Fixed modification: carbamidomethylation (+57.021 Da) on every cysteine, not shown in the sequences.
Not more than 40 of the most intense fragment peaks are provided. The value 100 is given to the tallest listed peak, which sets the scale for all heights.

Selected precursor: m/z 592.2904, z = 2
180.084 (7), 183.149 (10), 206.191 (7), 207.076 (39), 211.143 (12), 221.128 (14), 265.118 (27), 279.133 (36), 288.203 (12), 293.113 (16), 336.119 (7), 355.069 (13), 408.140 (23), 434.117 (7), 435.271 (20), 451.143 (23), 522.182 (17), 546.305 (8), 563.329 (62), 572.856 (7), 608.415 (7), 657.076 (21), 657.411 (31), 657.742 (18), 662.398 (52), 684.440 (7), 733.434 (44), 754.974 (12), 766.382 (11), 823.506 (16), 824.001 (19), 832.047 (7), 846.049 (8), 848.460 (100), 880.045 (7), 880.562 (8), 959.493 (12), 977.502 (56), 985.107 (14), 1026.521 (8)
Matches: {"(+43.01)-YEDAVQFIR": "near certain"}
Modified residues: carbamylation on the N-terminus
Formula: C53H78N14O17
Theoretical neutral mass: 1182.5669 Da
Explained intensity: 55%
Precursor neutral mass: 1182.566 Da
Order not shown by the fragments: I8-R9
Peaks accounted for:
* 288.203 = y2
* 435.271 = y3
* 563.329 = y4
* 662.398 = y5
* 733.434 = y6
* 848.460 = y7
* 977.502 = y8
* 207.076 = b1
* 336.119 = b2
* 451.143 = b3
* 522.182 = b4
* 546.305 = y4-NH3
* 959.493 = y8-H2O

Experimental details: Source organism: Homo sapiens. Recorded for this sample: strain: BT-474; material: cultured breast cancer cells; extract: full proteome, hydrophilic strong anion exchange fractionation; fraction: 17. Peptides were produced with trypsin as the protease. Fragmentation | HCD.